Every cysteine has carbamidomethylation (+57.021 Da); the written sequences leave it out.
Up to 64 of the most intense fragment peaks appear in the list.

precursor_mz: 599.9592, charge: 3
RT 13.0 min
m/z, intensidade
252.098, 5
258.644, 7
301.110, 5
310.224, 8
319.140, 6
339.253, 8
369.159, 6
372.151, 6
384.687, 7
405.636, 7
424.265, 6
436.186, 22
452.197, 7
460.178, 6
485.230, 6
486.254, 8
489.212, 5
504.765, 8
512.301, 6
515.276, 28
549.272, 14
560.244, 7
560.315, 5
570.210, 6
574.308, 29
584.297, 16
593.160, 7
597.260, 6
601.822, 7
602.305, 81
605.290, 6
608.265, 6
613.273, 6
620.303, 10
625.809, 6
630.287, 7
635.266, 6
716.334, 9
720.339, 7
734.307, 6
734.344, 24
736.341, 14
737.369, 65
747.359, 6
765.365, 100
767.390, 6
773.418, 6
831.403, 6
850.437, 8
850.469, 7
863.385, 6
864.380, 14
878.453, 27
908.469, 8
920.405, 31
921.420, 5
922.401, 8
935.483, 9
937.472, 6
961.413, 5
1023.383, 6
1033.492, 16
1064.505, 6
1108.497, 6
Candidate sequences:
* RVVCSYLGENALCEK (prob. 0.99)
PTMs: only the fixed ones | Chemical formula: C75H124N22O25S2 | Matched intensity: 64% | Bonds covered: 9 of 14 | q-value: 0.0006 | Order taken from the database: R1-C4, C13-K15
Explained peaks:
436.186: y3+
549.272: y4+
620.303: y5+
734.344: y6+
863.385: y7+
920.405: y8+
1033.492: y9+
515.276: b4+
602.305: b5+
765.365: b6+
878.453: b7+
935.483: b8+
1064.505: b9+
716.334: y6-H2O+
452.197: y8-NH3++
584.297: b5-H2O+
747.359: b6-H2O+
574.308: a5+
737.369: a6+
301.110: int. GEN
372.151: int. GENA

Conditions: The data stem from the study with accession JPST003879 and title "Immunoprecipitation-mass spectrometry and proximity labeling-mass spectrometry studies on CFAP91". The sample under study is from Mus musculus. The sample: method: nanoLC-MS/MS, timsTOF Pro. The protease here was trypsin.